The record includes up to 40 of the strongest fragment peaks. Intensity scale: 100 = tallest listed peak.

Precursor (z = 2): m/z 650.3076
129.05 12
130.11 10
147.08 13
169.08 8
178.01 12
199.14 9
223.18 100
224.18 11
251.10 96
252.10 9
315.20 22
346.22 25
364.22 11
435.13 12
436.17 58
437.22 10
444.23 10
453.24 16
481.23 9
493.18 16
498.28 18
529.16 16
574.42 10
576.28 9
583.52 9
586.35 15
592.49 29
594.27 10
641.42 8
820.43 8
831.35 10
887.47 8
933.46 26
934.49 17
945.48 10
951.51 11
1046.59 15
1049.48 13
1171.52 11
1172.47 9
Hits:
1) HLLETHSS(ph)PAK (fair, 75%)
2) HLLETHS(ph)SPAK (speculative, 20%)
The doubt is over which residue is modified.
Source protein: Aftiphilin (Aftph, Q80WT5); Observed mass: 1298.601 Da
Identified fragments for the leading candidate: 223.18 = a2, 251.10 = b2, 346.22 = b3-18, 315.20 = y3, 493.18 = b4, 147.08 = y1, 1049.48 = y9, 129.05 = y1-18, 951.51 = y9-98, 364.22 = b3, 444.23 = b8-98^2+, 594.27 = b5, 576.28 = b5-18, 641.42 = p-18^2+, 887.47 = b8-98

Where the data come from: Origin (species): Mus musculus. Instrument for these spectra: Orbitrap Fusion Lumos. Fragments were measured at unit resolution, so match them within 0.5 m/z.